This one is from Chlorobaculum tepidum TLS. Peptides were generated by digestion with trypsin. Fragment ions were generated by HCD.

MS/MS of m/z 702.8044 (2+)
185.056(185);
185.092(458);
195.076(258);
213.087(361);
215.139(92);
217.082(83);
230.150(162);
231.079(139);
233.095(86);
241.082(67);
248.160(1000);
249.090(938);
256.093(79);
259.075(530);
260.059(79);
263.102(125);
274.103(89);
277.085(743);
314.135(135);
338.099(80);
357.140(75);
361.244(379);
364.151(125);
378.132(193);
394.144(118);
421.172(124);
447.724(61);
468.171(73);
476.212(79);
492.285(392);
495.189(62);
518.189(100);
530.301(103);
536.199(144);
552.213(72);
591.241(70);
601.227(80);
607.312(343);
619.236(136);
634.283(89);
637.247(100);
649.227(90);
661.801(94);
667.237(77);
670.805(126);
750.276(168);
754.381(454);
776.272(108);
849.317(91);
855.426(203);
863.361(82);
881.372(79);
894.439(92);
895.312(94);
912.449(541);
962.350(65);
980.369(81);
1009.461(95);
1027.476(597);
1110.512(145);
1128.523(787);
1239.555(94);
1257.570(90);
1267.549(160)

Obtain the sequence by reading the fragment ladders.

Precursor at m/z 702.8044 and 2+, hence neutral mass 1403.594 Da.

y ions in order from the C-terminus, measured from water plus a proton (19.018):
y2 248.160: +229.142 = a gap that could be K + T
y3 361.244: +113.084 = L/I
y4 492.285: +131.041 = M
y5 607.312: +115.027 = D
y6 754.381: +147.069 = F
y7 855.426: +101.045 = T
y8 912.449: +57.023 = G
y9 1027.476: +115.027 = D
y10 1128.523: +101.047 = T
y11 1257.570: +129.047 = E
From the last y ion up to MH+: 147.03 = M(+15.99)

b ladder from the N-terminus, baseline proton = 1.007:
b2 277.085: +276.078 = a gap that could be E + M(+15.99)
b3 378.132: +101.047 = T

Putting the steps together: M[+15.9949]ETDGTFDML[229.142]. This is not a full sequence. I and L are not distinguished.

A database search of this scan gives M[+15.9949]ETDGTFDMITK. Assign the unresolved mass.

229.142 = TK (calculated 229.143)
The whole peptide comes to 1403.595 Da, against 1403.594 measured.

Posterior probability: 99%
Assigned peaks:
  248.160 y2
  361.244 y3
  492.285 y4
  607.312 y5
  754.381 y6
  855.426 y7
  912.449 y8
  1027.476 y9
  1128.523 y10
  1257.570 y11
  277.085 b2
  378.132 b3
  230.150 y2-H2O
  894.439 y8-H2O
  447.724 y8-H2O 2+
  1009.461 y9-H2O
  1110.512 y10-H2O
  1239.555 y11-H2O
  213.087 b2-CH4SO
  259.075 b2-H2O
  314.135 b3-CH4SO
  895.312 b8-H2O
  980.369 b9-CH4SO
  249.090 a2
  670.805 p-CH4SO 2+
  215.139 int. IT
  217.082 int. TD
  256.093 int. TDG-H2O
  263.102 int. FD
  274.103 int. TDG
  364.151 int. TFD
  394.144 int. FDM
  421.172 int. DGTF
  495.189 int. TFDM